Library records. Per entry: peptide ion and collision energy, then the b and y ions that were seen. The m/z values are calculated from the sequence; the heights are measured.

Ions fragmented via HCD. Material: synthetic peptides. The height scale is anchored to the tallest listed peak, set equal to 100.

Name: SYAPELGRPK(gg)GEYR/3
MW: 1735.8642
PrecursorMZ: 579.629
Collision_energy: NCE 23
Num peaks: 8
251.103 26 b2
322.140 15 b3
338.182 2 y2
538.783 6 y8++
595.325 4 y9++
659.847 6 y10++
708.373 100 y11++
743.892 52 y12++

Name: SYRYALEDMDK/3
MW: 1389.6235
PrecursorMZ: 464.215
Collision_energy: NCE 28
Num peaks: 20
147.113 18 y1
204.106 1 b3++
251.103 1 b2
262.140 34 y2
285.637 1 b4++
321.156 9 b5++
375.671 3 y6++
393.180 27 y3
407.204 15 b3
508.207 49 y4
570.267 14 b4
570.771 25 y9++
637.250 72 y5
641.304 100 b5
652.303 14 y10++
750.334 24 y6
754.388 30 b6
821.371 4 y7
883.431 3 b7
998.458 2 b8

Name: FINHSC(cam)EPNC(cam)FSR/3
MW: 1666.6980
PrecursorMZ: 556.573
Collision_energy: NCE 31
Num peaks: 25
175.119 16 y1
261.160 14 b2
262.151 21 y2
285.129 4 y4++
342.150 3 y5++
375.203 3 b3
380.166 5 b6++
390.677 68 y6++
409.219 34 y3
444.687 9 b7++
493.213 6 b8++
512.262 11 b4
569.250 65 y4
599.294 11 b5
630.250 5 b10++
647.259 8 y10++
683.293 51 y5
704.280 15 y11++
759.324 27 b6
760.822 8 y12++
780.346 100 y6
888.367 49 b7
909.388 6 y7
1099.463 5 b9
1156.451 7 y9

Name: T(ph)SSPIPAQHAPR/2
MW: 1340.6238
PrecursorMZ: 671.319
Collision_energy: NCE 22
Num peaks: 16
269.053 5 b2
272.172 10 y2
343.209 6 y3
356.085 7 b3
388.712 19 y7++
480.268 7 y4
493.780 100 y9++
537.296 31 y10++
566.222 14 b5
580.812 35 y11++
608.326 3 y5
776.416 91 y7
889.500 3 y8
986.553 24 y9
999.430 3 b9
1070.467 6 b10

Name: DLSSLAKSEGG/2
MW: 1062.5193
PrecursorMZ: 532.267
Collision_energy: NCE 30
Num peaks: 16
133.061 20 y2
229.118 94 b2
316.150 19 b3
331.179 4 y7++
349.135 6 y4
403.182 5 b4
418.211 3 y9++
477.230 34 y5
516.266 3 b5
548.267 82 y6
587.304 3 b6
661.352 37 y7
748.384 40 y8
802.430 3 b8
835.416 100 y9
931.473 6 b9